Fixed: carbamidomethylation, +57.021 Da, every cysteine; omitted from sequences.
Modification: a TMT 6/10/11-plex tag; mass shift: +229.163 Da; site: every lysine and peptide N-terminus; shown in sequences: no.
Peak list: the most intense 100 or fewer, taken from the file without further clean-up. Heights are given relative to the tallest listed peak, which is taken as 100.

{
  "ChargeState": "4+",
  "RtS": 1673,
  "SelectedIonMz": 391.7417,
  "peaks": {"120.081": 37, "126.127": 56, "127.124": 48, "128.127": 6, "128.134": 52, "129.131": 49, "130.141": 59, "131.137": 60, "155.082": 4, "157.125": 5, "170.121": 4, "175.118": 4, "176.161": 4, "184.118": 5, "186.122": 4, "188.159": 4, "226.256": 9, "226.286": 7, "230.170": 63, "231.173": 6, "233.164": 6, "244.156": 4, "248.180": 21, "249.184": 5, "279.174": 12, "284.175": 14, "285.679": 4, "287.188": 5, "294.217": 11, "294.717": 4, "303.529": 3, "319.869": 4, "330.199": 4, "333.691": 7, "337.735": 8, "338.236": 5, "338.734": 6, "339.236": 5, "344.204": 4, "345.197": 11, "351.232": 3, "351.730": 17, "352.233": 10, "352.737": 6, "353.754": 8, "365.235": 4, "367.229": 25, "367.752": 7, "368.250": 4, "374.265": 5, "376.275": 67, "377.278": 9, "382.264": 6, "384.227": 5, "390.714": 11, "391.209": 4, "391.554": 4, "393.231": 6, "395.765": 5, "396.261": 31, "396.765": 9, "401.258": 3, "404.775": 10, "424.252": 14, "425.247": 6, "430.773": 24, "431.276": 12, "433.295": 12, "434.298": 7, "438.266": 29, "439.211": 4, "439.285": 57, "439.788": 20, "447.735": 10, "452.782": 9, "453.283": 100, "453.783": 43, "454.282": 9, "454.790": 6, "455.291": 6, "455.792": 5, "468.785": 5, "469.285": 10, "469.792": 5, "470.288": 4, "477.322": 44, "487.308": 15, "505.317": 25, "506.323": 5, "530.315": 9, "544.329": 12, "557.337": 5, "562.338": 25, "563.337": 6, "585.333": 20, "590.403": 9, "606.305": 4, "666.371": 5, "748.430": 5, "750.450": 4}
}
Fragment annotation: imm. F at 120.081, reporter at 126.127, reporter at 127.124, reporter at 128.127, reporter at 128.134, reporter at 129.131, reporter at 130.141, reporter at 131.137, whole tag at 230.170, whole tag isotope at 231.173, y(2)-H2O²⁺ at 244.156, b(1)²⁺ at 294.217, b(1)²⁺ isotope at 294.717, y(4)²⁺ at 330.199, b(2)²⁺ at 367.752, b(2)²⁺ isotope at 368.250, y(1) at 376.275, y(1) isotope at 377.278, b(3)²⁺ at 396.261, b(3)²⁺ isotope at 396.765, b(4)²⁺ at 453.283, b(4)²⁺ isotope at 453.783, b(4)²⁺ 2nd isotope at 454.282, y(2)-H2O at 487.308, y(2) at 505.317, y(2) isotope at 506.323, b(6)²⁺ at 530.315, y(3)-H2O at 544.329, y(3) at 562.338, y(3) isotope at 563.337
Proposed peptide: KFGNPGEK (confidence 0.99)
Mods: only the fixed ones
Elemental formula: C63[13C]12H121N14[15N]3O18
Theoretical neutral mass: 1562.9389 Da
Explained intensity: 57%
Backbone bonds with an ion: 7 of 7
Protein: Probable ATP-dependent RNA helicase DDX5 (DDX5, P17844)
Residues: 33-40
Taxon: Homo sapiens

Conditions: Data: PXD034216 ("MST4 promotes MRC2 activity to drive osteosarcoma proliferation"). The material is from Homo sapiens. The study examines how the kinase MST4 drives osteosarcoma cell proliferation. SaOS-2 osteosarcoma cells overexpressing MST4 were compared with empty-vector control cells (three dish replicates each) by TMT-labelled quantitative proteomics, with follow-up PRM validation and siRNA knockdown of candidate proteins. Sample conditions: strain: SaOS-2; material: osteosarcoma cells; tmt mix: MST4 overexpression and empty vector control, three replicates each. enzyme=trypsin. The peptide ions were fragmented by HCD; the mass spectrometer was Orbitrap Fusion.